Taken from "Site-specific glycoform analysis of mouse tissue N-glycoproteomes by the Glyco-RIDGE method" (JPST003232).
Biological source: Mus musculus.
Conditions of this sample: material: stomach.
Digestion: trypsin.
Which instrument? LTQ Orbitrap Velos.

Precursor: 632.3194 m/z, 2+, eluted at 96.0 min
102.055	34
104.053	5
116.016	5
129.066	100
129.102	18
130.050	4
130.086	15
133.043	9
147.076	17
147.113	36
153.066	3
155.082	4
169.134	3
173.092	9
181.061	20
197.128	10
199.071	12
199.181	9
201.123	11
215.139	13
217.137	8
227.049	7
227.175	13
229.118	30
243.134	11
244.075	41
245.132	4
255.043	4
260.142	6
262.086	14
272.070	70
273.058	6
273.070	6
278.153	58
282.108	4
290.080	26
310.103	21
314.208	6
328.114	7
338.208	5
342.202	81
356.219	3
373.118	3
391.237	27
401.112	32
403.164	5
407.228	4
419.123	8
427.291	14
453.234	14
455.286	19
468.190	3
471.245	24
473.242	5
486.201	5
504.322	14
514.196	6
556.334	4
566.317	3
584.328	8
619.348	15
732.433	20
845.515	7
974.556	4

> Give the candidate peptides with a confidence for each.
EC[+57.0215]EILDIIMK - 99%

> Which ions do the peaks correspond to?
m/z 102.055: a1
m/z 104.053: imm(M)
m/z 129.102: y1-H2O
m/z 130.086: y1-NH3
m/z 133.043: imm(C(cam))
m/z 147.113: y1
m/z 260.142: y2-H2O
m/z 262.086: a2
m/z 272.070: b2-H2O
m/z 278.153: y2
m/z 290.080: b2
m/z 338.208: int. EIL-H2O
m/z 342.202: int. ILD
m/z 356.219: int. EIL
m/z 391.237: y3
m/z 401.112: b3-H2O
m/z 403.164: int. C[+57.0215]EI
m/z 419.123: b3
m/z 455.286: int. ILDI
m/z 471.245: int. EILD
m/z 473.242: int. DIIM
m/z 504.322: y4
m/z 514.196: b4-H2O
m/z 619.348: y5
m/z 732.433: y6
m/z 845.515: y7
m/z 974.556: y8

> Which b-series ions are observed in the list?
b2 and b3.

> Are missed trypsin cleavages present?
No site was missed.

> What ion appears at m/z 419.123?
m/z 419.123 is assigned as b3, that is, the first 3 residues (ECE), charge 1+.